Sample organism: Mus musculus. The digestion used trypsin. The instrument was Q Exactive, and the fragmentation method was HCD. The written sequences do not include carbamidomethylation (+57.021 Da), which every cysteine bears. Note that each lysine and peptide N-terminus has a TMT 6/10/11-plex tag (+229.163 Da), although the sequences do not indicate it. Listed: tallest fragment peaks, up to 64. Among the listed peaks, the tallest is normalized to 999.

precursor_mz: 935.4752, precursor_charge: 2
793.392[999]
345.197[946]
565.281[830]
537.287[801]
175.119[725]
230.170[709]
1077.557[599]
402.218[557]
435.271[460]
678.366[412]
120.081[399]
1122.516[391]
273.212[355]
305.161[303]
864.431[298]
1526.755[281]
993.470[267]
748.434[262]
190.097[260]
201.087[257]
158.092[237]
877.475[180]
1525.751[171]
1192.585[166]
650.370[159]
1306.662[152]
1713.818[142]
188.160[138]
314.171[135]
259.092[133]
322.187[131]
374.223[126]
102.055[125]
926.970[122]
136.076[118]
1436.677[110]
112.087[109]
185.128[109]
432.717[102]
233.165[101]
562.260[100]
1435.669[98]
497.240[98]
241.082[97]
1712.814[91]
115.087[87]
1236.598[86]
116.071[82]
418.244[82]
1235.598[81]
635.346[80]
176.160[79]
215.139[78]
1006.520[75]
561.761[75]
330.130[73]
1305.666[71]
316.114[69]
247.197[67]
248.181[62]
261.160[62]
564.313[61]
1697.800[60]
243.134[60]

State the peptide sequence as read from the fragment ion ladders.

With a charge of 2+, the precursor at m/z 935.4752 amounts to 1868.936 Da as a neutral molecule.

y ions: C-terminus first, starting mass water plus a proton (19.018):
y1 175.119: +156.101 = R
y2 322.187: +147.068 = F
y3 435.271: +113.084 = L/I
y4 564.313: +129.042 = E
y5 635.346: +71.033 = A
y6 748.434: +113.088 = L/I
y7 877.475: +129.041 = E
y8 1006.520: +129.045 = E
y9 1077.557: +71.037 = A
y10 1192.585: +115.028 = D
y11 1305.666: +113.081 = L/I
y13 1525.751: +220.085 = a gap that could be G + Y
Mass difference, last y ion to MH+: 344.19 = D with the terminal +229.16

b series, read from the N-terminus, beginning at a proton (1.007):
b1 345.197: +344.190 = D with the terminal +229.16
b2 402.218: +57.021 = G
b3 565.281: +163.063 = Y
b4 678.366: +113.085 = L/I
b5 793.392: +115.026 = D
b6 864.431: +71.039 = A
b7 993.470: +129.039 = E
b8 1122.516: +129.046 = E
b9 1235.598: +113.082 = L/I
b11 1435.669: +200.071 = a gap that could be A + E
End of the b ladder to MH+ - H2O: 416.26 = an unread stretch

The peptide assignment is DGYIDAEELAEIFR, for which the calculated mass is 1868.936 Da. Caveat: nothing in these steps tells L from I.

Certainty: near certain
Ion assignments: 102.055 immonium E; 112.087 immonium R-17; 120.081 immonium F; 136.076 immonium Y; 158.092 y1-17; 175.119 y1; 185.128 LA internal; 201.087 AE internal; 215.139 EL-28 internal; 230.170 cleaved tag; 233.165 IF-28 internal; 241.082 EE-18 internal; 243.134 EL internal; 259.092 EE internal; 261.160 IF internal; 305.161 y2-17; 314.171 ELA internal; 316.114 DAE internal; 322.187 y2; 330.130 AEE internal; 345.197 b1; 374.223 a2; 402.218 b2; 418.244 y3-17; 435.271 y3; 537.287 a3; 564.313 y4; 565.281 b3; 635.346 y5; 650.370 a4; 678.366 b4; 748.434 y6; 793.392 b5; 864.431 b6; 877.475 y7; 926.970 precursor-17^2; 993.470 b7; 1006.520 y8; 1077.557 y9; 1122.516 b8; 1192.585 y10; 1235.598 b9; 1236.598 b9 isotope; 1305.666 y11; 1435.669 b11; 1436.677 b11 isotope; 1525.751 y13; 1526.755 y13 isotope